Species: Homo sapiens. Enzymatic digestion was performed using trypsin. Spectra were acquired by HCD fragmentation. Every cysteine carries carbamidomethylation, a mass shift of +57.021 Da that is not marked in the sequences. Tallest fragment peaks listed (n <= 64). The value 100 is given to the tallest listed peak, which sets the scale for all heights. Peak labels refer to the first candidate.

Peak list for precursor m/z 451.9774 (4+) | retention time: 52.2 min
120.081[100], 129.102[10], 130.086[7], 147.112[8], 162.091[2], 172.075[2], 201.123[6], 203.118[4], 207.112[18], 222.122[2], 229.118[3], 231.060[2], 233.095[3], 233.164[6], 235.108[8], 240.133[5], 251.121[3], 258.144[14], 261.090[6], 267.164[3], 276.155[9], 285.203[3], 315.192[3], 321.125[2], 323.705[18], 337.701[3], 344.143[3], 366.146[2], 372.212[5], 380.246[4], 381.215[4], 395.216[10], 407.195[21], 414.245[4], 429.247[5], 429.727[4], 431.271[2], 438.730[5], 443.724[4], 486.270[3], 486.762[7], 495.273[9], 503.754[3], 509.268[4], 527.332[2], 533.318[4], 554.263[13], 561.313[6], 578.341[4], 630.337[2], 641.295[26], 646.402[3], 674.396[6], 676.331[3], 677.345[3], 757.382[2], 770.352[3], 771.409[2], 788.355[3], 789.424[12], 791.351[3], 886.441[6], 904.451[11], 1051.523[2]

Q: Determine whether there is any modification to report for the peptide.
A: Yes (deamidation on Q13).

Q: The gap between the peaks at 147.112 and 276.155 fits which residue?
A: The two peaks differ by 129.043; this matches glutamine (Q) with deamidation, residue mass 129.043.

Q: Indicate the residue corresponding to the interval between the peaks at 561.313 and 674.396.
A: Gap of 113.083 observed, consistent with residue mass 113.084 for leucine or isoleucine (L/I).

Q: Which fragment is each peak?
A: 147.112 (y1 +K), 276.155 (y2 +Q(+0.98)), 407.195 (y3 +M), 554.263 (y4 +F), 641.295 (y5 +S), 788.355 (y6 +F), 285.203 (b2 +RK), 414.245 (b3 +E), 561.313 (b4 +F), 674.396 (b5 +L), 337.701 (b5^2), 789.424 (b6 +D), 395.216 (b6^2), 904.451 (b7 +D), 509.268 (b8^2 +L), 129.102 (y1-H2O), 130.086 (y1-NH3), 258.144 (y2-H2O), 770.352 (y6-H2O), 771.409 (b6-H2O), 886.441 (b7-H2O), 443.724 (b7-H2O^2), 533.318 (a4), 646.402 (a5), 201.123 (int. LD-CO), 207.112 (int. FS-CO), 229.118 (int. LD), 231.060 (int. DD), 233.095 (int. MQ(+0.98)-CO), 235.108 (int. FS), 261.090 (int. MQ(+0.98)), 344.143 (int. LDD), 366.146 (int. SFM), 120.081 (immonium F)

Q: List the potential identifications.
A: RKEFLDDLFSFMQ(+0.98)K
Match confidence: 0.99

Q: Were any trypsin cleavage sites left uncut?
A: 2 skipped, after R1 and K2.